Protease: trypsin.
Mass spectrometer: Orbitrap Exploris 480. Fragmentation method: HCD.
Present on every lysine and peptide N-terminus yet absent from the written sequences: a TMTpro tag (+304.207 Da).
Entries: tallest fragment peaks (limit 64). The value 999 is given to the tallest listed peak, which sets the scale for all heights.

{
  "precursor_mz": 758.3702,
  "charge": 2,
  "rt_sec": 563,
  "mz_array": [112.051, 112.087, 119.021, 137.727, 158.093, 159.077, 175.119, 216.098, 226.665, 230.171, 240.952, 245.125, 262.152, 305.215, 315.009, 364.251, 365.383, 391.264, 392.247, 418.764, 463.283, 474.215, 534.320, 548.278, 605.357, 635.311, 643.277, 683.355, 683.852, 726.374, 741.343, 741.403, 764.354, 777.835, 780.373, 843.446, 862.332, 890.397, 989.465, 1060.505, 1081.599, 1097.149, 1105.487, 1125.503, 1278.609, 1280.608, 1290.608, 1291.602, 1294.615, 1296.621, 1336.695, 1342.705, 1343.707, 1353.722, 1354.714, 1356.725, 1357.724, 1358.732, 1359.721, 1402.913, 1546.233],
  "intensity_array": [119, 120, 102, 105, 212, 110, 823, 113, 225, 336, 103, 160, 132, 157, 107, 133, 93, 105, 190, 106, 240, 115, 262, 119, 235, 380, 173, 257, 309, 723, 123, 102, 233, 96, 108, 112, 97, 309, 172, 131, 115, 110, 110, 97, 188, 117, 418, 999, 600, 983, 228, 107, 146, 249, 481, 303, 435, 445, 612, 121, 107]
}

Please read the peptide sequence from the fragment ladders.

The 2+ precursor ion, m/z 758.3702, has neutral mass 1514.726 Da.

y ions, from the C-terminus, starting at water plus a proton (19.018):
y1 175.119: +156.101 = R
y2 262.152: +87.033 = S
y ion 548.278: +286.126 = an unread stretch
y ion 635.311: +87.033 = S
y ion 764.354: +129.043 = E
From the final y ion to the whole peptide (MH+): 751.38 = an unread stretch

The b series goes from the N-terminus, and its starting value is a proton (1.007):
b1 392.247: +391.240 = S with the terminal +304.21
b2 463.283: +71.036 = A
b3 534.320: +71.037 = A
b4 605.357: +71.037 = A

Joining the ladders at b 605.357 and y 764.354: 147.03 = M(+15.99)

Result: SAAAM[+15.9949]ES[gap 286.126]SR, incomplete where a mass is shown.

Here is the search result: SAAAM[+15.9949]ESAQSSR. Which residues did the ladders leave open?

The gap of 286.126 is AQS, calculated 286.128.
Its calculated mass is 1514.732 Da, and the precursor gives 1514.726.

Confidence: 99%
Ions assigned: imm R-17 112.087; y1-17 158.093; y1 175.119; y2-17 245.125; y2 262.152; cleaved tag 305.215; a1 364.251; b1 392.247; b2 463.283; b3 534.320; y5 548.278; b4 605.357; y6 635.311; parent-64^2+ 726.374; y7 764.354; y10-64 989.465; y11-64 1060.505